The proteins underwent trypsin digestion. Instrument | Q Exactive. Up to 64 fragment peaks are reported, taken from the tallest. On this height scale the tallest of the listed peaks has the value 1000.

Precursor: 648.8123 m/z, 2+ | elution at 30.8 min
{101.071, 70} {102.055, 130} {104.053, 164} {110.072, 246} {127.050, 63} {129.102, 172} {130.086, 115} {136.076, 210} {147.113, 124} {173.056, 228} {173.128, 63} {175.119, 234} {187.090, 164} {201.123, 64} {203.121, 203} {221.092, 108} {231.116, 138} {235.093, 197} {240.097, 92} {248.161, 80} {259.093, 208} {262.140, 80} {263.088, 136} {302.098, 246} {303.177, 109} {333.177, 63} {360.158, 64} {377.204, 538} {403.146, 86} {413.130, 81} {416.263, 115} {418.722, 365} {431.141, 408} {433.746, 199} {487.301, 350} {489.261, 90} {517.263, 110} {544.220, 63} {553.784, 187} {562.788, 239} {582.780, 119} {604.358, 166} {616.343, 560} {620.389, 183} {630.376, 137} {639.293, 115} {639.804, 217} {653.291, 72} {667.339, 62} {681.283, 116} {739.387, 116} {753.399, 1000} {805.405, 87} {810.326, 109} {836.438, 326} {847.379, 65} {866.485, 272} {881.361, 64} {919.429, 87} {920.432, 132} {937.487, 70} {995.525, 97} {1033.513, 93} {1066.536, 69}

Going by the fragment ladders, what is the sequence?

Precursor: m/z 648.8123; charge: 2+; neutral mass: 1295.610 Da.

y-ion series, C-terminus onward, starting at 19.018 (water plus a proton):
y1 175.119: +156.101 = R
y2 303.177: +128.058 = Q
y3 416.263: +113.086 = L/I
y4 487.301: +71.038 = A
y5 616.343: +129.042 = E
y6 753.399: +137.056 = H
y7 866.485: +113.086 = L/I
y8 995.525: +129.040 = E
From the final y ion to the whole peptide (MH+): 301.09 = a gap that may be D + W (this step gives no order)

b ions in order from the N-terminus, measured from a proton (1.007):
b2 173.056: +172.049 = a gap that may be D + G (this step gives no order)
b3 302.098: +129.042 = E
b4 431.141: +129.043 = E
b5 544.220: +113.079 = L/I
b6 681.283: +137.063 = H
b7 810.326: +129.043 = E
b8 881.361: +71.035 = A
Step from the final b ion to the whole peptide (MH+ - H2O): 397.25 = a stretch of undetermined residues

So far the sequence reads (172.049 Da)EELHEALQR, with masses in place of the unread parts. I and L are not distinguished.

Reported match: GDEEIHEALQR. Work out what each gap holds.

172.049: GD, 172.048 by calculation
Peptide mass: 1295.611 Da (calculated).

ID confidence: 99%
Interpreted peaks: y1 +R = 175.12 | y2 +Q = 303.18 | y3 +L = 416.26 | y4 +A = 487.30 | y5 +E = 616.34 | y6 +H = 753.40 | y6²⁺ = 377.20 | y7 +I = 866.49 | y7²⁺ = 433.75 | y8 +E = 995.53 | y9²⁺ +E = 562.79 | b2 +GD = 173.06 | b3 +E = 302.10 | b4 +E = 431.14 | b5 +I = 544.22 | b6 +H = 681.28 | b7 +E = 810.33 | b8 +A = 881.36 | y8-H2O²⁺ = 489.26 | y9-H2O²⁺ = 553.78 | b4-H2O = 413.13 | a4 = 403.15 | a6 = 653.29 | precursor-H2O²⁺ = 639.80 | internal EE = 259.09 | immonium Q = 101.07 | immonium E = 102.06 | immonium H = 110.07